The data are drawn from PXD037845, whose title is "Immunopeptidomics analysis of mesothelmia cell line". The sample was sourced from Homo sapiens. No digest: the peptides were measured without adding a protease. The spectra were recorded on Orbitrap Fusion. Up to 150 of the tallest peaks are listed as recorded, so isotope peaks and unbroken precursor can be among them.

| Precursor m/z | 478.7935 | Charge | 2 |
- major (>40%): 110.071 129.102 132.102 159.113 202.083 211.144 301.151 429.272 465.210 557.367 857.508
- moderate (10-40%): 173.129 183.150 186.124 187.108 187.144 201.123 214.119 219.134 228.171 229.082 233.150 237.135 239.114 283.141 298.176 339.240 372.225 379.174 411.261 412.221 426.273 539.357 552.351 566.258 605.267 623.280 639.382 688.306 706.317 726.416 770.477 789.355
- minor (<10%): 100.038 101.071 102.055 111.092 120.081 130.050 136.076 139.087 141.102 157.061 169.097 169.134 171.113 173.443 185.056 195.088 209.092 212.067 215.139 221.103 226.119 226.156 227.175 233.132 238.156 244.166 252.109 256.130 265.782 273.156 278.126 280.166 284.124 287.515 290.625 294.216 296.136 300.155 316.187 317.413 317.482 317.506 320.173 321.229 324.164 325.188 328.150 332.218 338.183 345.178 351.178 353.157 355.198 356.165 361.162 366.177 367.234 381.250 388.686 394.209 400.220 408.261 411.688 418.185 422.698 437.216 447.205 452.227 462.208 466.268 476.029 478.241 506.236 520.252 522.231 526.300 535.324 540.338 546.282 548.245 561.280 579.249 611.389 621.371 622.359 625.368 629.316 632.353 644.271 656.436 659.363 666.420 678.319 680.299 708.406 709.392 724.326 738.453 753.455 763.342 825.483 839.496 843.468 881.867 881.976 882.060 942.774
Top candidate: VSNVKPLSL, near certain, 99%
Chemical formula: C43H77N11O13
Monoisotopic mass: 955.5702 Da
Matched intensity: 40%
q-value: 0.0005
Taxon: Homo sapiens
Precursor neutral mass: 955.572 Da
Annotation: 132.102 = y_1 | 159.113 = a_2 | 169.097 = b_2-H2O | 187.108 = b_2 | 201.123 = y_2-H2O | 219.134 = y_2 | 273.156 = a_3 | 280.166 = int(PLS-H2O) | 283.141 = b_3-H2O | 284.124 = b_3-NH3 | 298.176 = int(PLS) | 301.151 = b_3 | 332.218 = y_3 | 339.240 = int(KPL) | 372.225 = a_4 | 400.220 = b_4 | 411.261 = y_4-H2O | 426.273 = int(KPLS) | 429.272 = y_4 | 539.357 = y_5-H2O | 540.338 = y_5-NH3 | 557.367 = y_5 | 625.368 = b_6 | 656.436 = y_6 | 738.453 = b_7 | 753.455 = y_7-NH3 | 770.477 = y_7 | 825.483 = b_8 | 839.496 = y_8-H2O | 857.508 = y_8